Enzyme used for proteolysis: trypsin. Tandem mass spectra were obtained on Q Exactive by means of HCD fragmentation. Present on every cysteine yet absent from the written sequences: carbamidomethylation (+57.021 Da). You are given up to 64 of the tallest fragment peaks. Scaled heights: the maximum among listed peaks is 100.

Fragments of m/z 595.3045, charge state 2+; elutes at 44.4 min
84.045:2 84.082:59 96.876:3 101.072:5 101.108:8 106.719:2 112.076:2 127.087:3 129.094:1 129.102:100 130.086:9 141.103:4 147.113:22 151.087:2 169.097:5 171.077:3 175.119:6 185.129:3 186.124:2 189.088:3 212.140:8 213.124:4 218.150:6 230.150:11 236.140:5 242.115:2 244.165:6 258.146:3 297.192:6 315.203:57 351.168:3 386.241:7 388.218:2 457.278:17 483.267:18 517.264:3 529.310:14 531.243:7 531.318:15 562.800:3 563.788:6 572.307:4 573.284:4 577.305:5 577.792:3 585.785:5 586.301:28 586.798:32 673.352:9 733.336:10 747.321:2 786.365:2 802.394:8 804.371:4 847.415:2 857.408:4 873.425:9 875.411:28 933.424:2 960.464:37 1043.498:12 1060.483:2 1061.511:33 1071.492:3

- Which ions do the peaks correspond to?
  84.05 [imm E-H2O]; 84.08 [imm K-NH3]; 101.11 [a1]; 129.10 [y1-H2O]; 130.09 [y1-NH3]; 141.10 [internal AP-CO]; 147.11 [y1]; 169.10 [internal AP]; 171.08 [internal TS-H2O]; 189.09 [internal TS]; 212.14 [b2-H2O]; 213.12 [b2-NH3]; 218.15 [y2]; 230.15 [b2]; 297.19 [y3-H2O]; 315.20 [y3]; 386.24 [y4]; 388.22 [b4]; 457.28 [y5]; 517.26 [b5]; 572.31 [y6]; 586.30 [parent-H2O 2+]; 586.80 [parent-NH3 2+]; 673.35 [y7]; 733.34 [b7]; 786.37 [b8-H2O]; 802.39 [y8]; 804.37 [b8]; 847.42 [a9]; 857.41 [b9-H2O]; 873.43 [y9]; 875.41 [b9]; 960.46 [y10]; 1043.50 [b11]; 1061.51 [y11]

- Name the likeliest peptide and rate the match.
  KTSAETDAAPAK
Posterior probability: 0.99